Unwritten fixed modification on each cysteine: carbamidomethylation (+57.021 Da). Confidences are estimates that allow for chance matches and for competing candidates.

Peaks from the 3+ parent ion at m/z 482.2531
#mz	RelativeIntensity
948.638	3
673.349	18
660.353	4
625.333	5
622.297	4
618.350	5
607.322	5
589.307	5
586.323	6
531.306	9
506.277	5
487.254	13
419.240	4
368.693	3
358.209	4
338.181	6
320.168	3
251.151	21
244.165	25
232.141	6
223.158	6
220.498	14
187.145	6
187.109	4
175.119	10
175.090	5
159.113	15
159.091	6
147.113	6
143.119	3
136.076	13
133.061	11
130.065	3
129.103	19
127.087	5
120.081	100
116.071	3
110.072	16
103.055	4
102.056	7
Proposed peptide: HLSVSTFSVENPK
Est. probability: 0.99
Modified residues: none | Elemental formula: C64H101N17O21 | Precursor mass error: +1.2 ppm | Matched intensity: 70% | Bonds covered: 9 of 12 | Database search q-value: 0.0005 | Residues whose order the peaks leave open: H1-L2, V4-T6
Interpreted peaks: immonium E at 102.056, immonium H at 110.072, immonium F at 120.081, y1-H2O at 129.103, y1 at 147.113, int(SV-CO) at 159.113, int(SV) at 187.109, a2 at 223.158, y2 at 244.165, b2 at 251.151, b3-H2O at 320.168, b3 at 338.181, y3 at 358.209, b4-H2O at 419.240, y4 at 487.254, b5-H2O at 506.277, y5 at 586.323, b6-H2O at 607.322, b6 at 625.333, y6 at 673.349

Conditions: The proteins underwent trypsin digestion. The measurements were made on Orbitrap Fusion. The software merged each recognised isotope cluster into one peak at charge 1.